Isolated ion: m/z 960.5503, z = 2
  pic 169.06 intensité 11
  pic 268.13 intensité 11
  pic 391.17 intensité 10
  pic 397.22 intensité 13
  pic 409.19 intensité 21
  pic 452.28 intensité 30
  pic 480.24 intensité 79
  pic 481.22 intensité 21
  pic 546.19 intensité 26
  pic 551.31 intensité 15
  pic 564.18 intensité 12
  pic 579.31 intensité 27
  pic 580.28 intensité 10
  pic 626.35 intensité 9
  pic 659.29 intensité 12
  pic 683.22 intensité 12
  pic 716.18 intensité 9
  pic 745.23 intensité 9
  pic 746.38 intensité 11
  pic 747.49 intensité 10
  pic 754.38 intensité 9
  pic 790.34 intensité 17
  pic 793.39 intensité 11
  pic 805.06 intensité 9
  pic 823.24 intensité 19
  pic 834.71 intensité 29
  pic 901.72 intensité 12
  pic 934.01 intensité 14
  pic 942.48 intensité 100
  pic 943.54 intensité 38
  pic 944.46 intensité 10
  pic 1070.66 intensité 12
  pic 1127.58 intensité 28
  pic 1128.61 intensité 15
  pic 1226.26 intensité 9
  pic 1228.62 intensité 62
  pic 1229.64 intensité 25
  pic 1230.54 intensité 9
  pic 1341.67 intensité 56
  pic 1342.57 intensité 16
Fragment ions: y(6) = 546.19, y(7) +I = 659.29, y(8) +S = 746.38, y(10) +PV = 942.48, y(11) +K = 1070.66, y(12) +G = 1127.58, y(12)++ = 564.18, y(13) +T = 1228.62, y(14) +I = 1341.67, y(17)++ +PAV = 805.06, b(4) = 409.19, b(5) +A = 480.24, b(6) +V = 579.31, b(8) +IT = 793.39, b(4)-H2O = 391.17, a(5) = 452.28, a(6) = 551.31, b(5) 13C = 481.22, b(6) 13C = 580.28, y(10) 13C = 943.54, y(12) 13C = 1128.61, y(13) 13C = 1229.64, y(14) 13C = 1342.57
Possible peptides:
#1 (-17.03)-QLSPAVITGKPVSIGGSLGR, 0.99
Modified residues: cyclisation to pyroglutamate on the N-terminus; Chemical formula: C85H146N24O26; Error: +1.1 ppm; Matched intensity: 75%; Backbone bonds with an ion: 11 of 19; Protein: Glutamate dehydrogenase (Tery_4311, Q10WR8); Species: Trichodesmium erythraeum; Neutral mass: 1919.086 Da; Residues the ladder does not order: Q1-S3, P11-V12, G15-R20

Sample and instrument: The material is from Trichodesmium erythraeum IMS101. Recorded for this sample: strain: IMS101. Proteins were subjected to digestion with trypsin. Analysis was carried out on Orbitrap Fusion. The fragment scans are low resolution (about ±0.5 m/z).